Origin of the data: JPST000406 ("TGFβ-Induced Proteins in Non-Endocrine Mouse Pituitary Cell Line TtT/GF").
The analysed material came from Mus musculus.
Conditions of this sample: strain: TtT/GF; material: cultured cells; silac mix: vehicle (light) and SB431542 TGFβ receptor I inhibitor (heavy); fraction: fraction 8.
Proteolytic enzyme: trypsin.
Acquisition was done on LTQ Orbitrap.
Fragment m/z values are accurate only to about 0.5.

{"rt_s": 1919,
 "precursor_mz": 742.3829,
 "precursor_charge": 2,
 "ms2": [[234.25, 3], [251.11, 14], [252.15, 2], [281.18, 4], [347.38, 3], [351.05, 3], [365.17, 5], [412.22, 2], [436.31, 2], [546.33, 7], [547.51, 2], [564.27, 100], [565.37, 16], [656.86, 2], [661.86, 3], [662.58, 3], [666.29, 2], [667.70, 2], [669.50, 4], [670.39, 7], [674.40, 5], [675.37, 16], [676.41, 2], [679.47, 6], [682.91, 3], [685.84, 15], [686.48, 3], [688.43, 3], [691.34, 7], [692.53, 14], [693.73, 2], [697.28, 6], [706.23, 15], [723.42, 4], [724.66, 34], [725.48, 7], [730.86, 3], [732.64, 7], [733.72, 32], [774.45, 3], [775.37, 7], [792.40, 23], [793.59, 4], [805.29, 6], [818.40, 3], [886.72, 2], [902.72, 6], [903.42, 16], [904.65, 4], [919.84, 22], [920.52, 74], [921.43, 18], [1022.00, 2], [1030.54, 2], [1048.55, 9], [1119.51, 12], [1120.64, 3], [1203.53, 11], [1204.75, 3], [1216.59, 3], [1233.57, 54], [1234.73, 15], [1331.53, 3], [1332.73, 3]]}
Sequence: IHNAENIQPGEQK[Label:13C(6)]
Match probability: 99%
Not ruled out: n/a
PTMs: a heavy SILAC label on K13
Chemical formula: C56[13C]6H100N20O22
Error: -0.7 ppm
Matched intensity: 71%
Cleavages seen: 9 of 12
Order not fixed by the main ion series: E5-N6, P9-E11
Assigned peaks:
- b2+, 251.11
- y2+, 281.18
- b3+, 365.17
- b4+, 436.31
- y5-H2O+, 546.33
- y5-H2O+ isotope, 547.51
- y5+, 564.27
- y6-H2O+, 674.40
- y6-NH3+, 675.37
- y6-NH3+ isotope, 676.41
- b6+, 679.47
- y12++, 685.84
- y6+, 692.53
- y6+ isotope, 693.73
- parent-H2O++, 733.72
- b7-H2O+, 774.45
- b7-NH3+, 775.37
- b7+, 792.40
- b7+ isotope, 793.59
- b8-NH3+, 903.42
- b8+, 920.52
- b8+ isotope, 921.43
- y9-H2O+, 1030.54
- y9+, 1048.55
- y10+, 1119.51
- y10+ isotope, 1120.64
- b11+, 1203.53
- y11-NH3+, 1216.59
- y11+, 1233.57
- y11+ isotope, 1234.73
- b12+, 1331.53